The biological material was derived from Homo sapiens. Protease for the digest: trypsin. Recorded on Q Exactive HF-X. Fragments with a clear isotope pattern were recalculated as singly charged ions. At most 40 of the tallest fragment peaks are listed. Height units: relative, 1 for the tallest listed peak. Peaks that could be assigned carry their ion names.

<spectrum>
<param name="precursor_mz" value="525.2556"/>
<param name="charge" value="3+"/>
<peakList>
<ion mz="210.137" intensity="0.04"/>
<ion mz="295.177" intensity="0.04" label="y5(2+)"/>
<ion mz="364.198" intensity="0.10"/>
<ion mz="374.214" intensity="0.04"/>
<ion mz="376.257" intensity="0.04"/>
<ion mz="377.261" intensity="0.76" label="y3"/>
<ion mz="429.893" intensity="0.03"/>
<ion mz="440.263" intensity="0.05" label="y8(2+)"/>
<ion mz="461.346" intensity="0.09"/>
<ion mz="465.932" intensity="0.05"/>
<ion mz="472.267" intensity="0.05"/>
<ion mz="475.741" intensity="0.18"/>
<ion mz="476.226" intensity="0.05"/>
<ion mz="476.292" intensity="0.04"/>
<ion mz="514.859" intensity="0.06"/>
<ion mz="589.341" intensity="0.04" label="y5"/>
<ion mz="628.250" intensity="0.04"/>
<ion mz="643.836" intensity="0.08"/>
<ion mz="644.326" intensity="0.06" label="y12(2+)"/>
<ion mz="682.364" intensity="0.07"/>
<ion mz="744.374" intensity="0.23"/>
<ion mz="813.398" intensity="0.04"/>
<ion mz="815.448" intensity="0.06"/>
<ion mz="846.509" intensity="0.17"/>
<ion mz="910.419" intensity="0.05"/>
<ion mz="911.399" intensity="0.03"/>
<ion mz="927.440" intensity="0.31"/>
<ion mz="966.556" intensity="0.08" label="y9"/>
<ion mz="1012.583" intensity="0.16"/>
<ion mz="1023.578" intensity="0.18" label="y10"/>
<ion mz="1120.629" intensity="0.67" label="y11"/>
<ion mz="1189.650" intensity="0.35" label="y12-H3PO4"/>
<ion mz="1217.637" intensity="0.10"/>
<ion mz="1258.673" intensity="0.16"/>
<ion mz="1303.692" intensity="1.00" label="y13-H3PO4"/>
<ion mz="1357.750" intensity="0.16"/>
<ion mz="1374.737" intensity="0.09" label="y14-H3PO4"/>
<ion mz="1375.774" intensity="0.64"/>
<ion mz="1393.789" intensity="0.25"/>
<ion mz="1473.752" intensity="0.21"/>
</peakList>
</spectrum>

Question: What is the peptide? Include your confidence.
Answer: TANS[+79.9663]PGSGAR[+6.0201]PDPVR[+6.0201] - 98%

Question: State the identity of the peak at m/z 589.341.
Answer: That peak, m/z 589.341, is y5: the last 5 residues (PDPVR), charge 1+.

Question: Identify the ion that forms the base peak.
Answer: The peak at m/z 1303.692 belongs to y13-H3PO4, i.e. the last 13 residues (NSPGSGARPDPVR), charge 1+ after loss of phosphoric acid.